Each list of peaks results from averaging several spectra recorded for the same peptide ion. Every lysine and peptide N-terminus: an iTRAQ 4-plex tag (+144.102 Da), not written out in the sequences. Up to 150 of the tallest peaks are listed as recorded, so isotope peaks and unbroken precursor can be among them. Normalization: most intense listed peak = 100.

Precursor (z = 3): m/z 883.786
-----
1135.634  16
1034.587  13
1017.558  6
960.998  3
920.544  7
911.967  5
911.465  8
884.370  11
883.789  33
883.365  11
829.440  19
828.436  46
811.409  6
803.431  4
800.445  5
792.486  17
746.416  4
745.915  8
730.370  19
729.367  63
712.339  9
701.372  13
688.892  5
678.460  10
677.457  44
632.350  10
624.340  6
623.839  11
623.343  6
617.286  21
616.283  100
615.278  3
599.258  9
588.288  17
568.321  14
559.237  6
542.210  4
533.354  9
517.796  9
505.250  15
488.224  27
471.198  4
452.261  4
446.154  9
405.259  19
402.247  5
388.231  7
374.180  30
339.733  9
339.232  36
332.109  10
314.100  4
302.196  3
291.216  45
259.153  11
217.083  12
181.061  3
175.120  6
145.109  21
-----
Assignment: NDNQLVSEDNIQTNQDKNK, secure, 99%
Bonds covered: 17 of 18 | Order not fixed by the main ion series: S7-E8
Assignments: intact tag (145.109) | int(SE) (217.083) | b1 (259.153) | y1 (291.216) | int(SED-H2O) (314.100) | int(SED) (332.109) | y3++ (339.232) | y3++ isotope (339.733) | b2 (374.180) | y2-NH3 (388.231) | y2 (405.259) | int(SEDN) (446.154) | y5-NH3++ (452.261) | b3-NH3 (471.198) | b3 (488.224) | y6++ (517.796) | y7++ (568.321) | a4 (588.288) | b4-NH3 (599.258) | b4 (616.283) | b4 isotope (617.286) | y8-H2O++ (623.343) | y8-NH3++ (623.839) | y8-NH3++ isotope (624.340) | y8++ (632.350) | y3 (677.457) | y3 isotope (678.460) | y9++ (688.892) | a5 (701.372) | b5-NH3 (712.339) | b5 (729.367) | b5 isotope (730.370) | y10++ (745.915) | y10++ isotope (746.416) | y4 (792.486) | a6 (800.445) | y11++ (803.431) | b6-NH3 (811.409) | b6 (828.436) | b6 isotope (829.440) | precursor+++ (883.789) | y13++ (911.465) | y13++ isotope (911.967) | y5 (920.544) | y14++ (960.998) | y6 (1034.587) | y7 (1135.634)

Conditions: Sample organism: Plasmodium falciparum. Spectra were acquired by HCD fragmentation.